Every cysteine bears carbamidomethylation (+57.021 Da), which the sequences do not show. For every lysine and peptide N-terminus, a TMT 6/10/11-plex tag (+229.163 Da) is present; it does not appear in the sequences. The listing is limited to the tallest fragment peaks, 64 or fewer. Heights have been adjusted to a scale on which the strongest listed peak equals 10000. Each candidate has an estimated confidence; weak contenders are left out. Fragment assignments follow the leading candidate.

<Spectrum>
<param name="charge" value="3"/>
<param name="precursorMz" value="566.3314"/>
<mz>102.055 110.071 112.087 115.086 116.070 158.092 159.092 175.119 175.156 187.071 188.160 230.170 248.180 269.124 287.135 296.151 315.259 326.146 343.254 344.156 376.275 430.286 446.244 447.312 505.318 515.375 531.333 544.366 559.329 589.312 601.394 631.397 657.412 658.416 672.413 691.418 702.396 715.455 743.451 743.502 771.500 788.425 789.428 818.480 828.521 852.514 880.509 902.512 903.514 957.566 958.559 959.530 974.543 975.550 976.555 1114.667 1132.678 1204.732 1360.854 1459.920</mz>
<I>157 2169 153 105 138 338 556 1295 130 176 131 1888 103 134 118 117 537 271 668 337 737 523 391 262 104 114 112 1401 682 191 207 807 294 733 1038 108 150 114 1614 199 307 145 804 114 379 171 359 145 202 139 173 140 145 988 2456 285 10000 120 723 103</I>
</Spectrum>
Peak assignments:
m/z 376.275: y1+
m/z 447.312: y2+
m/z 544.366: y3+
m/z 631.397: y4+
m/z 446.244: b2+
m/z 559.329: b3+
m/z 672.413: b4+
m/z 743.451: b5+
m/z 880.509: b6+
m/z 430.286: y2-NH3+
m/z 531.333: a3+
m/z 715.455: a5+
m/z 852.514: a6+
m/z 102.055: imm E
m/z 110.071: imm H
m/z 159.092: imm W
m/z 230.170: intact tag
Leading candidate: SEILAHWSPAK - very strong, 99%
Formula: C73[13C]8H127N17[15N]2O20 | Precursor error: +0.6 ppm | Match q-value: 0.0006 | Protein match: Apolipoprotein B-100 (APOB, P04114) | Precursor neutral mass: 1695.972 Da | Order not shown by the fragments: S1-E2

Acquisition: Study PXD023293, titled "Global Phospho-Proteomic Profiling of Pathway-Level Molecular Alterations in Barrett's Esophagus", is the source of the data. The sample was taken from Homo sapiens. Experimental condition: material: esophageal biopsy; multiplexed: Barrett's esophagus, paired adjacent normal and non-Barrett's control biopsies. Protease used: trypsin. Mass spectrometer used: Q Exactive HF-X. The software merged each recognised isotope cluster into one peak at charge 1.